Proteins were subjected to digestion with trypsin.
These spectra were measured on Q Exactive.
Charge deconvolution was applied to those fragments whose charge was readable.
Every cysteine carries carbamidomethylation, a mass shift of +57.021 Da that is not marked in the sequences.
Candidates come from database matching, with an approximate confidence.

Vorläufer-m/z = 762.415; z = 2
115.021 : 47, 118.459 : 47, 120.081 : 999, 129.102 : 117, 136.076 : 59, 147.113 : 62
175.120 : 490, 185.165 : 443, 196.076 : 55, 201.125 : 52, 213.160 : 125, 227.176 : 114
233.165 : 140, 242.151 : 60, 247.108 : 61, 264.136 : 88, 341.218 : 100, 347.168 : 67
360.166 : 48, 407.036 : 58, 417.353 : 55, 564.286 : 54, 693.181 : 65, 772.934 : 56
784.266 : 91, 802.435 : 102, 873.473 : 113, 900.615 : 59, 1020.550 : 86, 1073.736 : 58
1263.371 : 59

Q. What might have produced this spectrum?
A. VIQYFASIAAIGDR
Match confidence: almost certain, 99%

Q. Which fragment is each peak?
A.
- immonium F, 120.081
- immonium Y, 136.076
- y1, 175.120
- a2, 185.165
- SI internal, 201.125
- b2, 213.160
- IQ internal, 242.151
- b3, 341.218
- y3, 347.168
- y8, 802.435
- y9, 873.473
- y10, 1020.550